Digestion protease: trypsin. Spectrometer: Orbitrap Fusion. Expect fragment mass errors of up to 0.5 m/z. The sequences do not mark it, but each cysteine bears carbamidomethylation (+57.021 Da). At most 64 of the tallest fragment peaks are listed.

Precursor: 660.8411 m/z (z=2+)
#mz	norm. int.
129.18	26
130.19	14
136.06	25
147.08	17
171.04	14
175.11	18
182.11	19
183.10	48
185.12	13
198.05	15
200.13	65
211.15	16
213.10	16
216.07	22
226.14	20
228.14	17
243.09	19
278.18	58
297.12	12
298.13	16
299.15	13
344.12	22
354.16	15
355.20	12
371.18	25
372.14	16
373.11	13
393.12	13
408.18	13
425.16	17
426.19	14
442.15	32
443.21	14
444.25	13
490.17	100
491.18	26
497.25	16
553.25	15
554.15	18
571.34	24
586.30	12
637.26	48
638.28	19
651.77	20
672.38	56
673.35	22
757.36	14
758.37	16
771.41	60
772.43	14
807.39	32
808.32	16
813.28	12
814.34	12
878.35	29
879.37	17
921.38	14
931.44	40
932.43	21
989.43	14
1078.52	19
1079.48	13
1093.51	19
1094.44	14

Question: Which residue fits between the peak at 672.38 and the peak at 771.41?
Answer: Gap of 99.03 observed, consistent with residue mass 99.07 for valine (V).

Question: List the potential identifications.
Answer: QNFCVTSLPVR (high)

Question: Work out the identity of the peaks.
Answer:
y7: 771.41
y6: 672.38
y8: 931.44
y3: 371.18
y5: 571.34
y6 isotope: 673.35
prec-H2O++: 651.77
b2-NH3: 226.14
b2: 243.09
y9: 1078.52
y1: 175.11
y3-NH3: 354.16
y7 isotope: 772.43
y9 isotope: 1079.48